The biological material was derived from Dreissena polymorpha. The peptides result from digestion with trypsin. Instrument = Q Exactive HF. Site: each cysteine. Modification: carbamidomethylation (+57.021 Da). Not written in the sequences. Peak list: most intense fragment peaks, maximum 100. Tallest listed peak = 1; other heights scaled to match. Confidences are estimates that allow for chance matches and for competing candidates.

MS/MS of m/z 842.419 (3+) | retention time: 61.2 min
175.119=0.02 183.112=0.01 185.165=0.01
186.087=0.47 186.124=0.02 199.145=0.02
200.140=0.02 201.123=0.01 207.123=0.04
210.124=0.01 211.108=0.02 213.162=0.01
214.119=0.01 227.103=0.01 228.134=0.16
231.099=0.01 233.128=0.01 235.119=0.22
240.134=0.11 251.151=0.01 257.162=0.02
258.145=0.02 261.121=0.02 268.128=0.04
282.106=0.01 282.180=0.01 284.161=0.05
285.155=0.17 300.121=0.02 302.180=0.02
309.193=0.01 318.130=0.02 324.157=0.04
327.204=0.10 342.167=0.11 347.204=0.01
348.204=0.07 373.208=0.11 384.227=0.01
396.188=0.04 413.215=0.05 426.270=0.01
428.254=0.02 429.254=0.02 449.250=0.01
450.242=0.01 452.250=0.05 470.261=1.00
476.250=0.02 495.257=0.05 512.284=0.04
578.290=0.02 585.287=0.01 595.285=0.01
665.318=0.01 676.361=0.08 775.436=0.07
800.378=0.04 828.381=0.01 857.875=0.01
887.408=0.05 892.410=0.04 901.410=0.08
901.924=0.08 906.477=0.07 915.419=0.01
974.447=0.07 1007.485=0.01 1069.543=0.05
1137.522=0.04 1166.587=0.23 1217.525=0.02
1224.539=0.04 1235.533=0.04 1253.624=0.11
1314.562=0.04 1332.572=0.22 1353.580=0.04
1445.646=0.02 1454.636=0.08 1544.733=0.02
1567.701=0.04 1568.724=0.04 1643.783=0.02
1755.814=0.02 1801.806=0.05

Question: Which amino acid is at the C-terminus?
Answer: K, lysine.

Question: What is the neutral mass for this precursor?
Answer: Taking the proton mass 1.00728 off the m/z and then multiplying by 3 gives 2524.235 Da.

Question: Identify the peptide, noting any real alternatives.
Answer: ANVQVVIPHLTESYSSSQDPPEK
Assignment confidence: very high, 99%
Competing matches: none

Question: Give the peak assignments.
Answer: int(VI-28) at 185.165, b2 at 186.087, int(NV-28) at 186.124, int(VV) at 199.145, int(VQ-28) at 200.140, int(PH-28) at 207.123, int(VI) at 213.162, int(NV) at 214.119, int(PE) at 227.103, int(VQ) at 228.134, int(TE) at 231.099, int(PH) at 235.119, int(HL) at 251.151, a3 at 257.162, y2-18 at 258.145, b3-17 at 268.128, b3 at 285.155, int(TES-18) at 300.121, int(TES) at 318.130, int(PPE) at 324.157, int(VQV) at 327.204, int(IPH) at 348.204, y3 at 373.208, b4-17 at 396.188, b4 at 413.215, int(VQVV) at 426.270, int(PHLT) at 449.250, y4-18 at 452.250, y4 at 470.261, b5-17 at 495.257, b5 at 512.284, int(PHLTE) at 578.290, y5 at 585.287, y7 at 800.378, y8 at 887.408, y16-18(2+) at 892.410, y16(2+) at 901.410, y9 at 974.447, y18(2+) at 1007.485, y10 at 1137.522, y11 at 1224.539, y12 at 1353.580, y13 at 1454.636, y14 at 1567.701, y16 at 1801.806
Further peaks fit a co-eluting peptide: LSTESPYMVTVETAR, 2+, precursor 842.42. Ions: y1 at 175.119, b2 at 201.123, y3 at 347.204, y6 at 676.361, y7 at 775.436, y8 at 906.477, y10 at 1166.587, y11 at 1253.624